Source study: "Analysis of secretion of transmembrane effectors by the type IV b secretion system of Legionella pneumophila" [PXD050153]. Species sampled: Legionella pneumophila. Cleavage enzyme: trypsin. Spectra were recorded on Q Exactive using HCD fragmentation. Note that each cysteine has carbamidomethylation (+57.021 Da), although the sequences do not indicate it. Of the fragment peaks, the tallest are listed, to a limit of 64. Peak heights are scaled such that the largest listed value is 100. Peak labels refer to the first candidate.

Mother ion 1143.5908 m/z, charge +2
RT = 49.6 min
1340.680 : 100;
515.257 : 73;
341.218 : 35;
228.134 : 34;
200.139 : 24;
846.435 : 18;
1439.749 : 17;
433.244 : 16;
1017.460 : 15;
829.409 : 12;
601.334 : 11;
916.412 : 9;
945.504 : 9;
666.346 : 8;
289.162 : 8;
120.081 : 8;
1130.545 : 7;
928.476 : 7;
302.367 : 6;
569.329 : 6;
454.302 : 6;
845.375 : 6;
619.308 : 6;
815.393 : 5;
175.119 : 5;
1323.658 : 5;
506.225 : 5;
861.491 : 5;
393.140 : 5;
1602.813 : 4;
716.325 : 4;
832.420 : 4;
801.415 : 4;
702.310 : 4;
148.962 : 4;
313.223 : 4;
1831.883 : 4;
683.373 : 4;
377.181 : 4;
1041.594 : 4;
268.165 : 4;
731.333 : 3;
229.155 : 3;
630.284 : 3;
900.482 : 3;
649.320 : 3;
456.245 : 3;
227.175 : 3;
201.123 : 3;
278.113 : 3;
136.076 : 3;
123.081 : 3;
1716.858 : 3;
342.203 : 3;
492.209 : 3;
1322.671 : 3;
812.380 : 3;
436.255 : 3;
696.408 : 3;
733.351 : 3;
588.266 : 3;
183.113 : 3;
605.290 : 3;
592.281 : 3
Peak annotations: 175.119: y1+ +R | 289.162: y2+ +N | 515.257: y4+ +PE | 630.284: y5+ +D | 731.333: y6+ +T | 845.375: y7+ +N | 916.412: y8+ +A | 1017.460: y9+ +T | 1130.545: y10+ +L | 1340.680: y12+ +PL | 1439.749: y13+ +V | 1602.813: y14+ +Y | 1716.858: y15+ +N | 1831.883: y16+ +D | 228.134: b2+ +NI | 341.218: b3+ +L | 454.302: b4+ +L | 569.329: b5+ +D | 683.373: b6+ +N | 846.435: b7+ +Y | 945.504: b8+ +V | 1322.671: y12-H2O+ | 1323.658: y12-NH3+ | 666.346: b6-NH3+ | 829.409: b7-NH3+ | 928.476: b8-NH3+ | 200.139: a2+ | 313.223: a3+ | 227.175: int(IL) | 278.113: int(NY) | 342.203: int(LLD) | 377.181: int(NYV) | 393.140: int(DNY) | 456.245: int(LLDN) | 492.209: int(DNYV) | 506.225: int(LDNY) | 136.076: immonium Y
Leading candidate: NILLDNYVPLLTANTDPENR as its M+1 isotope
Estimated confidence: high, 90%
Other possibilities: none found
Mods: none
Backbone bonds with an ion: 16 of 19
Neutral mass: 2285.167 Da (M+1 peak)